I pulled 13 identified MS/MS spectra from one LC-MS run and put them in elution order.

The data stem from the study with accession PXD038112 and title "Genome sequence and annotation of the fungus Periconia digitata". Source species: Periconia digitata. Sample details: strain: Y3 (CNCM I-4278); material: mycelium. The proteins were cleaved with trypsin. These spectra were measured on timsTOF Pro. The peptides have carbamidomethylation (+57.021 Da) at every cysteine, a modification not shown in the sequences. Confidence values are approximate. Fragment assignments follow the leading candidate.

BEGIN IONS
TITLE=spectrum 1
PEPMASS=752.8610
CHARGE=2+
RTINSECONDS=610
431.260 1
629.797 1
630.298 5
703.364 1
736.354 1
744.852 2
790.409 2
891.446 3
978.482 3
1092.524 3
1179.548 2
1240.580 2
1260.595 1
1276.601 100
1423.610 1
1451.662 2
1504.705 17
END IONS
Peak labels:
mz,ion
431.260,y4
703.364,y7 +NSA
790.409,y8 +S
891.446,y9 +T
978.482,y10 +S
1092.524,y11 +N
1179.548,y12 +S
1276.601,y13 +P
629.797,y13-H2O++
630.298,y13-NH3++
Possible identities:
1. EVPSNSTSNSAGLNK | 99%
Cleavages seen: 8 of 14; From protein: ferric-chelate reductase (NADPH) (PDIGIT_LOCUS12395, A0A9W4XP79); Protein's organism: Periconia digitata; Measured neutral mass: 1503.707 Da

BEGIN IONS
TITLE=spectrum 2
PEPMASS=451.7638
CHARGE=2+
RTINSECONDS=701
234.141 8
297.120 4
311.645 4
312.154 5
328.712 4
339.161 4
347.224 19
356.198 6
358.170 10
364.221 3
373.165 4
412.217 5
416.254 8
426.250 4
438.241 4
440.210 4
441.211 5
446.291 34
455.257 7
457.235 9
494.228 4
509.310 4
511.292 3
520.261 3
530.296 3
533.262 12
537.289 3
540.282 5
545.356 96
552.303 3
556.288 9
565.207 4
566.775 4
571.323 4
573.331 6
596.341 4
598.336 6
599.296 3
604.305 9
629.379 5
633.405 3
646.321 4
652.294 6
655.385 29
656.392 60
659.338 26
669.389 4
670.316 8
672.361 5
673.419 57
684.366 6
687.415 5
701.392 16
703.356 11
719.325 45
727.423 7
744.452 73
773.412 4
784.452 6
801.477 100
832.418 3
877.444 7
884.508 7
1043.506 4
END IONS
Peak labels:
mz,ion
234.141,y2 +SK
347.224,y3 +L
446.291,y4 +V
545.356,y5 +V
673.419,y6 +Q
744.452,y7 +A
801.477,y8 +G
358.170,b4
457.235,b5 +V
669.389,b7 +VL
656.392,y6-NH3
727.423,y7-NH3
364.221,y7-NH3++
784.452,y8-NH3
440.210,b5-NH3
Possible identities:
1. TGAQVVLSK | 99%
Cleavages seen: 7 of 8; From protein: T-complex protein 1 subunit eta (PDIGIT_LOCUS12057, A0A9W4UQ31); Protein's organism: Periconia digitata; Measured neutral mass: 901.513 Da

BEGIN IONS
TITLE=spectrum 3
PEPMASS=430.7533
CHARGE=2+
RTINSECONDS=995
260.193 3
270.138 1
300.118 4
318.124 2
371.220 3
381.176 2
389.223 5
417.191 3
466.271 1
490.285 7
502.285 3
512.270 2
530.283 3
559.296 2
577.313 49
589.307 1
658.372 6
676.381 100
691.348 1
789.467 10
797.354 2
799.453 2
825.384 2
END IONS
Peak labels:
mz,ion
260.193,y2 +LK
490.285,y4 +TE
577.313,y5 +S
676.381,y6 +V
789.467,y7 +L
371.220,b4
559.296,y5-H2O
658.372,y6-H2O
300.118,internal STE-H2O
318.124,internal STE
417.191,internal VSTE
Possible identities:
1. ALVSTELK | 99%
Cleavages seen: 5 of 7; From protein: CAP20-like protein (PDIGIT_LOCUS8501, A0A9W4XNX9); Protein's organism: Periconia digitata; Measured neutral mass: 859.492 Da

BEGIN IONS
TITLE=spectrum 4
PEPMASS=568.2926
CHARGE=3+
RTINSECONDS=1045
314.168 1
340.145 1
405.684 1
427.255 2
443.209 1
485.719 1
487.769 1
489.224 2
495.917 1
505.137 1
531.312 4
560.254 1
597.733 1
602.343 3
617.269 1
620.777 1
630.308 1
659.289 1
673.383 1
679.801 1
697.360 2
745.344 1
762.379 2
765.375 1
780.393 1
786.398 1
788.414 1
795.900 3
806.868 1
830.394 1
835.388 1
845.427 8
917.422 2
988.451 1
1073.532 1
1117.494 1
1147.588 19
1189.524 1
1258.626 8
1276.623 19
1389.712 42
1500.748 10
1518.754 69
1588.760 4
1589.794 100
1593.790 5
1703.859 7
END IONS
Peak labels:
mz,ion
531.312,y5
602.343,y6 +A
673.383,y7 +A
788.414,y8 +D
845.427,y9 +G
1147.588,y12 +SSK
1276.623,y13 +E
1389.712,y14 +L
1518.754,y15 +E
1589.794,y16 +A
314.168,b3 +IAE
427.255,b4 +L
1258.626,y13-H2O
630.308,y13-NH3++
1500.748,y15-H2O
786.398,y16-H2O++
443.209,internal AELE
Possible identities:
1. IAELESSKGDAAELAAK | 99%
Cleavages seen: 10 of 16; From protein: Uncharacterized protein (PDIGIT_LOCUS7175, A0A9W4UFV2); Protein's organism: Periconia digitata; Measured neutral mass: 1701.856 Da

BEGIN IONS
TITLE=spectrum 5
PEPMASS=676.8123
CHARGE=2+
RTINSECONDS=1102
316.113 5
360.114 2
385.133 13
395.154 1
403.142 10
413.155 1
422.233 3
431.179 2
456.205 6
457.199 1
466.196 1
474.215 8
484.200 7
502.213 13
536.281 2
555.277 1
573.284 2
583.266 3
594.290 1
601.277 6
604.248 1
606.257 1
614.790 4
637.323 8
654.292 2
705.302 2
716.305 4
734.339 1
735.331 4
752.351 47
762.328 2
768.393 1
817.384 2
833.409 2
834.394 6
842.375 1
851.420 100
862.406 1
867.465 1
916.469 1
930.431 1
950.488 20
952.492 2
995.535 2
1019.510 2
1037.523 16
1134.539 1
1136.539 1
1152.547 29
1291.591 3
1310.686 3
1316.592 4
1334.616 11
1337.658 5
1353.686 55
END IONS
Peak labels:
mz,ion
422.233,y3 +FQK
536.281,y4 +N
637.323,y5 +T
752.351,y6 +D
851.420,y7 +V
950.488,y8 +V
1037.523,y9 +S
1152.547,y10 +D
316.113,b3 +AED
403.142,b4 +S
502.213,b5 +V
601.277,b6 +V
716.305,b7 +D
734.339,y6-H2O
735.331,y6-NH3
833.409,y7-H2O
834.394,y7-NH3
1019.510,y9-H2O
1134.539,y10-H2O
385.133,b4-H2O
484.200,b5-H2O
583.266,b6-H2O
474.215,a5
573.284,a6
Possible identities:
1. AEDSVVDTNFQK | 99%
Cleavages seen: 8 of 11; From protein: Major facilitator superfamily (MFS) profile domain-containing protein (PDIGIT_LOCUS11142, A0A9W4UL78); Protein's organism: Periconia digitata; Measured neutral mass: 1351.610 Da

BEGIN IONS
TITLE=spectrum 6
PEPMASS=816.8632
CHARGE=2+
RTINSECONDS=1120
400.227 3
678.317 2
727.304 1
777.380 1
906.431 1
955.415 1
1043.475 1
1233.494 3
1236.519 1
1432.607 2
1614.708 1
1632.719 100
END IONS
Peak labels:
mz,ion
400.227,y3 +PQR
678.317,y5 +YD
777.380,y6 +V
906.431,y7 +E
1043.475,y8 +H
1432.607,y11 +EME
727.304,b6
955.415,b8 +EV
1233.494,b10 +YD
1632.719,parent
Possible identities:
1. SLEMEHEVYDPQR | 90%
Cleavages seen: 6 of 12; From protein: Orc1-like AAA ATPase domain-containing protein (PDIGIT_LOCUS6845, A0A9W4UCQ2); Protein's organism: Periconia digitata; Measured neutral mass: 1631.712 Da

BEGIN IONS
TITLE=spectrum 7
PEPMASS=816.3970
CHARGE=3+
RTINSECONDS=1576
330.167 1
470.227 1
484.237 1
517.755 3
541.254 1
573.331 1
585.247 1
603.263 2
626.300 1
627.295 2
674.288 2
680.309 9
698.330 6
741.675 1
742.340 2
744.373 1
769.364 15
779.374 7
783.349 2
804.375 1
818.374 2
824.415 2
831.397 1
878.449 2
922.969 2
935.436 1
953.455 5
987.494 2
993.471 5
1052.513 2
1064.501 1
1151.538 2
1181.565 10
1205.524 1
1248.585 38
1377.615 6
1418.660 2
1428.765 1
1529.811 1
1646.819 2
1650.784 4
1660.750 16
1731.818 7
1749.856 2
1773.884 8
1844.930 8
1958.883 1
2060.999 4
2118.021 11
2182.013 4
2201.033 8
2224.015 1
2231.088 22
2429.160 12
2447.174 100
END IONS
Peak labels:
mz,ion
573.331,y5
1428.765,y13
1529.811,y14 +T
1773.884,y16 +ED
1844.930,y17 +A
922.969,y17++
987.494,y18++ +E
2060.999,y19 +S
2118.021,y20 +G
2231.088,y21 +L
744.373,y21+++
330.167,b3 +SEL
603.263,b6 +GSE
674.288,b7 +A
878.449,y16-H2O++
585.247,b6-H2O
2447.174,parent
Possible identities:
1. SELGSEAEDTNGSENLLKPVTTR | 90%
Cleavages seen: 9 of 22; From protein: C2H2-type domain-containing protein (PDIGIT_LOCUS5133, A0A9W4UB36); Protein's organism: Periconia digitata; Measured neutral mass: 2446.169 Da

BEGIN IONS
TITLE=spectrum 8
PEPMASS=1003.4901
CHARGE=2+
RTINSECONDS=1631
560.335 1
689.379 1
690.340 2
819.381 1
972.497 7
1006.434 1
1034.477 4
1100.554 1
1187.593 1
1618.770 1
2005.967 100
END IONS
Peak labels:
mz,ion
560.335,y5
689.379,y6 +E
972.497,y9 +PDA
1100.554,y10 +Q
1187.593,y11 +S
690.340,b7
819.381,b8 +E
1034.477,b10 +SQ
2005.967,parent
Possible identities:
1. GTGVVEFESQPDAETAIQK | 90%
Cleavages seen: 6 of 18; From protein: RRM domain-containing protein (PDIGIT_LOCUS8314, A0A9W4UFY6); Protein's organism: Periconia digitata; Measured neutral mass: 2004.966 Da

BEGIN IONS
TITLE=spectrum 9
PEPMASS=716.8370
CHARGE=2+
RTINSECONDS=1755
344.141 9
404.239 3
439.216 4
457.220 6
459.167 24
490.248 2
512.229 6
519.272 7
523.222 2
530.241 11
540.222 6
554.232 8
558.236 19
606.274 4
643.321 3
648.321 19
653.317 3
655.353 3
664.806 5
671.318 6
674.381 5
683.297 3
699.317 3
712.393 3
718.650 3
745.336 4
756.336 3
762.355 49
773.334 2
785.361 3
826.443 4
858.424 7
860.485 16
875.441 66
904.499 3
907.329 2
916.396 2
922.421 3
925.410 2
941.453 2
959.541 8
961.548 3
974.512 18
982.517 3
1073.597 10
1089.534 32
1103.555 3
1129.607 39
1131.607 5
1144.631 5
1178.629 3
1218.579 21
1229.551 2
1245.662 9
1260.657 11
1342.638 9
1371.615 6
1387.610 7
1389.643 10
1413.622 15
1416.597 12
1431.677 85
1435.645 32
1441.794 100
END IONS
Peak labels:
mz,ion
519.272,y5
648.321,y6 +E
762.355,y7 +N
875.441,y8 +L
974.512,y9 +V
1089.534,y10 +D
1218.579,y11 +E
344.141,b3 +DVE
459.167,b4 +D
558.236,b5 +V
671.318,b6 +L
785.361,b7 +N
745.336,y7-NH3
858.424,y8-NH3
540.222,b5-H2O
653.317,b6-H2O
530.241,a5
643.321,a6
Possible identities:
1. DVEDVLNEDVSAK | 99%
Cleavages seen: 7 of 12; From protein: RNA-binding S4 domain-containing protein (PDIGIT_LOCUS275, A0A9W4XD06); Protein's organism: Periconia digitata; Measured neutral mass: 1431.659 Da

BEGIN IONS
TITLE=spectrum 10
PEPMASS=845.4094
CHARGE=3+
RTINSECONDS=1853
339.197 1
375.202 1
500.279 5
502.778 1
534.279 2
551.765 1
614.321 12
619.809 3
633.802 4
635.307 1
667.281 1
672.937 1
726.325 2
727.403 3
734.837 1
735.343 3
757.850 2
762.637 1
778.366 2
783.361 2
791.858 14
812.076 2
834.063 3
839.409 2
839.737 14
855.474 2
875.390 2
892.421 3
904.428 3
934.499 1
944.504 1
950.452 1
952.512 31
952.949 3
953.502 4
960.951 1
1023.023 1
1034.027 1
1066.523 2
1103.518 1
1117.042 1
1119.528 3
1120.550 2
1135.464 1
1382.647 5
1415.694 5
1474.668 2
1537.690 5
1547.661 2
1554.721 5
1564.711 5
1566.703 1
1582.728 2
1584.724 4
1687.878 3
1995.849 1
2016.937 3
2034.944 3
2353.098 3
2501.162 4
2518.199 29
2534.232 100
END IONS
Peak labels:
mz,ion
500.279,y4
614.321,y5 +N
727.403,y6 +I
855.474,y7 +Q
952.512,y8 +P
1415.694,y12
892.421,b8
1119.528,b11 +GGI
633.802,b12++ +F
734.837,b14++ +DS
1582.728,b15 +N
791.858,b15++
904.428,b17++ +PQ
960.951,b18++ +I
2034.944,b19 +N
934.499,y8-H2O
1023.023,y19-H2O++
875.390,b8-NH3
551.765,b11-NH3++
726.325,b14-NH3++
1564.711,b15-H2O
2016.937,b19-H2O
1554.721,a15
839.409,parent-H2O+++
839.737,parent-NH3+++
2534.232,parent
375.202,internal GGIF
Possible identities:
1. QNDNLHAVGGIFDSNPQINPVER | 90%
Cleavages seen: 9 of 22; From protein: RNA polymerase Rpb4/RPC9 core domain-containing protein (PDIGIT_LOCUS5152, A0A9W4XHS4); Protein's organism: Periconia digitata; Measured neutral mass: 2533.206 Da

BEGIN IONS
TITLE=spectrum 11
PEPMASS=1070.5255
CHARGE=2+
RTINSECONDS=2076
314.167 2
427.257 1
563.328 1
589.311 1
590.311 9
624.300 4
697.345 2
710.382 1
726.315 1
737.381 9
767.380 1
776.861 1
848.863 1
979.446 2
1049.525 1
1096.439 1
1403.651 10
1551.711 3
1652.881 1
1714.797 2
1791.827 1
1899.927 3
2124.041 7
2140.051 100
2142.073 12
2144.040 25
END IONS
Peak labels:
mz,ion
589.311,y5
1403.651,y12
314.167,b3 +AIE
427.257,b4 +I
590.311,b5 +Y
737.381,b6 +F
1049.525,b9 +PSQ
1551.711,b13
848.863,y14-NH3++
Possible identities:
1. AIEIYFPSQCVDQAELEK | 90%
Cleavages seen: 6 of 17; From protein: Hydroxymethylglutaryl-CoA synthase (PDIGIT_LOCUS13734, A0A9W4URK1); Protein's organism: Periconia digitata; Measured neutral mass: 2139.036 Da

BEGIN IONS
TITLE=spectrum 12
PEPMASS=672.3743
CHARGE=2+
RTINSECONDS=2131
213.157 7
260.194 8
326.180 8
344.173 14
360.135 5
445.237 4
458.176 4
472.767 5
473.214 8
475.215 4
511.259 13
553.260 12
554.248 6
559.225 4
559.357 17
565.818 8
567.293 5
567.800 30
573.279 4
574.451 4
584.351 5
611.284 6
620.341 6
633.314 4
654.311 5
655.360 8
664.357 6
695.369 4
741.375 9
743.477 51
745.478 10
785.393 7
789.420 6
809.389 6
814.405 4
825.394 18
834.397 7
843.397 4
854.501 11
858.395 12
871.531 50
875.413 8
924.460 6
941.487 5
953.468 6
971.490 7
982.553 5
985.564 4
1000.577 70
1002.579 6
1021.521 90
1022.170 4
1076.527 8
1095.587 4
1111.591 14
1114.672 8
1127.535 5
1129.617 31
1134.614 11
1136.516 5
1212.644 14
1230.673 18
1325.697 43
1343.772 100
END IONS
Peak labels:
mz,ion
260.194,y2 +LK
559.357,y4 +WI
743.477,y6 +AL
871.531,y7 +Q
1000.577,y8 +E
1129.617,y9 +E
1230.673,y10 +T
344.173,b3 +LTE
473.214,b4 +E
785.393,b7 +QAL
971.490,b8 +W
854.501,y7-NH3
982.553,y8-H2O
1111.591,y9-H2O
1212.644,y10-H2O
654.311,b6-H2O
953.468,b8-H2O
360.135,internal TEE
Possible identities:
1. LTEEQALWILK | 99%
Cleavages seen: 8 of 10; From protein: Serine/threonine-protein phosphatase (PDIGIT_LOCUS2691, A0A9W4U607); Protein's organism: Periconia digitata; Measured neutral mass: 1342.734 Da

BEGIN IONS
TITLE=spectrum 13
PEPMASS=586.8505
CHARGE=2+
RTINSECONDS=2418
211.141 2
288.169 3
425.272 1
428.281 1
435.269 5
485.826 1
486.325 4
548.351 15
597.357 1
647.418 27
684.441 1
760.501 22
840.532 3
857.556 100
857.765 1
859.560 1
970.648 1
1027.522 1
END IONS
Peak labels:
mz,ion
435.269,y3 +FLR
548.351,y4 +I
647.418,y5 +V
760.501,y6 +L
857.556,y7 +P
970.648,y8 +L
485.826,y8++
840.532,y7-NH3
211.141,internal LP
Possible identities:
1. DSLPLVIFLR | 99%
Cleavages seen: 6 of 9; From protein: 40S ribosomal protein S4 (PDIGIT_LOCUS10847, A0A9W4XXG3); Protein's organism: Periconia digitata; Measured neutral mass: 1171.686 Da